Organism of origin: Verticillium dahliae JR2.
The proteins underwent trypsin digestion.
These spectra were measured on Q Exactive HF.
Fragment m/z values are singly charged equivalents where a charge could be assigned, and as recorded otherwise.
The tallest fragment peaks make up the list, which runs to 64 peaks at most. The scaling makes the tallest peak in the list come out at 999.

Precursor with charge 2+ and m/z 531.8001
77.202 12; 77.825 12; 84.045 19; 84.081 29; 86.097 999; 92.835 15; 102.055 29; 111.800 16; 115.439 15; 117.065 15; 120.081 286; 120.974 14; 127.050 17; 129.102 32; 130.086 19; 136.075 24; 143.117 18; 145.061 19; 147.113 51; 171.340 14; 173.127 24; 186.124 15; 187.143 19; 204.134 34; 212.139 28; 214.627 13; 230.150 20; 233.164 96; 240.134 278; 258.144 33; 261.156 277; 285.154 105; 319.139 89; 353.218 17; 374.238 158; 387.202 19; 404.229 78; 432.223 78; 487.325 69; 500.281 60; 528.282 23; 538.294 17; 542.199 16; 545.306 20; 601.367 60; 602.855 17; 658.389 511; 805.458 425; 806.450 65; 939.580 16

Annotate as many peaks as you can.
| m/z | ion |
|---|---|
| 147.113 | y1+ |
| 204.134 | y2+ |
| 261.156 | y3+ |
| 374.238 | y4+ |
| 487.325 | y5+ |
| 601.367 | y6+ |
| 658.389 | y7+ |
| 805.458 | y8+ |
| 145.061 | b2+ |
| 258.144 | b3+ |
| 129.102 | y1-H2O+ |
| 130.086 | y1-NH3+ |
| 186.124 | y2-H2O+ |
| 127.050 | b2-H2O+ |
| 240.134 | b3-H2O+ |
| 387.202 | b4-H2O+ |
| 117.065 | a2+ |
| 230.150 | a3+ |
| 285.154 | internal-GNL |
| 319.139 | internal-FGN |
| 432.223 | internal-IFGN |
| 84.081 | K-NH3 immonium |
| 86.097 | L/I immonium |
| 120.081 | F immonium |

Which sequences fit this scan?
GSIFGNLLGGK, probability 0.99

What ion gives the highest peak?
mz=86.097; ion=L/I immonium; description=the immonium ion of leucine or isoleucine

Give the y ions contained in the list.
y1, y2, y3, y4, y5, y6, y7 and y8.